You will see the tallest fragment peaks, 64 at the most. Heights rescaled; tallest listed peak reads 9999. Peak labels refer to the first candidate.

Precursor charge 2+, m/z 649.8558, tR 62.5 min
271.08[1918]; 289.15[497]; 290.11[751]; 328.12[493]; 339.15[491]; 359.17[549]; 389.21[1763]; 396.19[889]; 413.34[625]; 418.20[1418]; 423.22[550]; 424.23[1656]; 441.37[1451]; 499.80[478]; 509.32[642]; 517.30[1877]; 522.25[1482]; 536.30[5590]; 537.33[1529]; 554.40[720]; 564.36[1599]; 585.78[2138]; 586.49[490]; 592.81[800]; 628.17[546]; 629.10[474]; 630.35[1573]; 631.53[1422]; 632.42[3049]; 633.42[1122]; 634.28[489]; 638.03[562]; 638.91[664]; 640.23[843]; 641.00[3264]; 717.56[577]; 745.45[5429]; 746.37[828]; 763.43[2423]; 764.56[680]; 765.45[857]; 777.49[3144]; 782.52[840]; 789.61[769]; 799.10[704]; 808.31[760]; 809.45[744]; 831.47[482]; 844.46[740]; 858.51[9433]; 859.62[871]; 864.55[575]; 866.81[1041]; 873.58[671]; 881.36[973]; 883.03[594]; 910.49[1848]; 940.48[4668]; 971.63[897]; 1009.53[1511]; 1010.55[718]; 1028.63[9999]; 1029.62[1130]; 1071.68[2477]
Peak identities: 1028.63 is y9 | 858.51 is y7 | 536.30 is b6-H2O | 745.45 is y6 | 641.00 is prec-H2O²⁺ | 271.08 is b3 | 517.30 is y4 | 424.23 is b5-NH3 | 564.36 is y10²⁺ | 630.35 is y5 | 441.37 is b5 | 418.20 is y3 | 1029.62 is y9 iso1 | 971.63 is y8 | 859.62 is y7 iso1 | 765.45 is b8-NH3 | 782.52 is b8 | 746.37 is y6 iso1 | 592.81 is y11²⁺ | 554.40 is b6 | 413.34 is a5 | 864.55 is b9-NH3 | 423.22 is b5-H2O | 289.15 is y2 | 328.12 is b4
Top candidate: NGVGIIDIVENR (0.99)
Formula: C55H95N17O19; Calculated mass: 1297.6990 Da; Mass error: -1.5 ppm; Share of listed intensity explained: 54%; Bond coverage: 10 of 11; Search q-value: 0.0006; Source protein: Argininosuccinate synthase (argG, A0A1M5ZMM4); Neutral mass: 1297.697 Da; Stretches of unproven order: N11-R12

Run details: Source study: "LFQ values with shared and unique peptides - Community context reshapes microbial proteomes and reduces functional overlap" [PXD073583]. Synthetic consortia of gut-derived bacteria were grown as single cultures, pairwise cultures and four-member communities in YCFA medium with wheat straw fiber or fructose as the carbon source. Proteomes of cell pellets and supernatants were profiled to test how community partners, versus carbon source, shape each species' protein abundance and functional overlap. The sample: medium: YCFA medium. Peptides were generated by digestion with trypsin. Acquired with CID fragmentation. Fragments were measured at unit resolution, so match them within 0.5 m/z.